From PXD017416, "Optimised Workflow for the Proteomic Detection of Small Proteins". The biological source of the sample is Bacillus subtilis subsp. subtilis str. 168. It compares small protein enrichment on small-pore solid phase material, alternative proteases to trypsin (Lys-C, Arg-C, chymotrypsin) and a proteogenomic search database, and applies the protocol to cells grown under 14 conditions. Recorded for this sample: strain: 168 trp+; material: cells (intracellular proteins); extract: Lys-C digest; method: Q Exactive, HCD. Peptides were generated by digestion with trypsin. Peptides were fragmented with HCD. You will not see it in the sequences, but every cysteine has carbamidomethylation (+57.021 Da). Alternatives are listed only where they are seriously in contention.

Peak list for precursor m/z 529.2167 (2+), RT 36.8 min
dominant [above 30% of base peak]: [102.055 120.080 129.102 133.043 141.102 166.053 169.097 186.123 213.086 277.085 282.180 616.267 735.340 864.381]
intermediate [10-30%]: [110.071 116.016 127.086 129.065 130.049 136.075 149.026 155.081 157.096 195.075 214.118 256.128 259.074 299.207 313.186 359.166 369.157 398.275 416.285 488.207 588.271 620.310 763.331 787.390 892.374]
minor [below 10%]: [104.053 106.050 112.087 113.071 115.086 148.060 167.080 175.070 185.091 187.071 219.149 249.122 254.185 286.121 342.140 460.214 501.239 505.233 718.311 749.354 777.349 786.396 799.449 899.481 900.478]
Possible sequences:
- DSREQFEM(+15.99), 99%
PTMs: oxidation on M8 | Molecular formula: C42H64N12O18S | Monoisotopic mass: 1056.4182 Da | Share of listed intensity explained: 37% | Bond coverage: 5 of 7 | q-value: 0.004 | From protein: Small ribosomal subunit protein uS10 (rpsJ, P21471) | Position in protein: 60-67 | Species: Bacillus subtilis | Peptide ends: one end was not made by the enzyme | Order not fixed by the main ion series: D1-R3
Peak labels:
* 166.053 = y1
* 359.166 = b3
* 488.207 = b4
* 616.267 = b5
* 763.331 = b6
* 892.374 = b7
* 277.085 = y2-H2O
* 342.140 = b3-NH3
* 175.070 = a2
* 460.214 = a4
* 588.271 = a5
* 735.340 = a6
* 864.381 = a7
* 501.239 = internal SREQ
* 102.055 = Imm-E
* 104.053 = Imm-M
* 112.087 = Imm-R-NH3
* 120.080 = Imm-F